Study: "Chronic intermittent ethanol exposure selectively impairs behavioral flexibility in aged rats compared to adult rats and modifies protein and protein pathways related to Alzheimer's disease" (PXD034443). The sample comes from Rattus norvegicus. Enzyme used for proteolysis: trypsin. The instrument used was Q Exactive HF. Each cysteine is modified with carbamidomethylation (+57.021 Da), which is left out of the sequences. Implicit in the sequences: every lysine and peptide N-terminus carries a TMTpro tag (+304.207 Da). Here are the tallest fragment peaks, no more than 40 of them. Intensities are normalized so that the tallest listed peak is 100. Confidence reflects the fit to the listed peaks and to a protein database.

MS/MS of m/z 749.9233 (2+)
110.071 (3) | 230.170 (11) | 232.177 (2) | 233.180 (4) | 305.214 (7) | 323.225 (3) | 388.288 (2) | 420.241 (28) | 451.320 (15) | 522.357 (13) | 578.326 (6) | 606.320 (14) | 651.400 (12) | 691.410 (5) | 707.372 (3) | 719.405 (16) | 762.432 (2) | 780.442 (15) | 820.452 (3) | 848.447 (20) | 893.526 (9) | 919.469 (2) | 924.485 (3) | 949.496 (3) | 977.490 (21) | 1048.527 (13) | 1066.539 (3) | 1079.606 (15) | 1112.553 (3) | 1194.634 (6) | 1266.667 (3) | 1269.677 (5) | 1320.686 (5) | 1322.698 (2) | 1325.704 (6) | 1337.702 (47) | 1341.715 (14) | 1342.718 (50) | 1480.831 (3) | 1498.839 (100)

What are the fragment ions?
m/z 305.21: tag ion
m/z 420.24: b1
m/z 451.32: y1
m/z 522.36: y2
m/z 578.33: a2
m/z 606.32: b2
m/z 651.40: y3
m/z 691.41: a3
m/z 719.41: b3
m/z 762.43: y4-H2O
m/z 780.44: y4
m/z 820.45: a4
m/z 848.45: b4
m/z 893.53: y5
m/z 949.50: a5
m/z 977.49: b5
m/z 1048.53: b6
m/z 1079.61: y6
m/z 1498.84: parent

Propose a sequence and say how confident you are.
DWLEEAK
Certainty: almost certain

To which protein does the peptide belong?
small monomeric GTPase (Rab39a, D3ZZP2), residues 106 to 112.

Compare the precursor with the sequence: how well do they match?
Expected m/z 749.9235; deviation -0.3 ppm.

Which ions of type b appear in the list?
b1, b2, b3, b4, b5 and b6.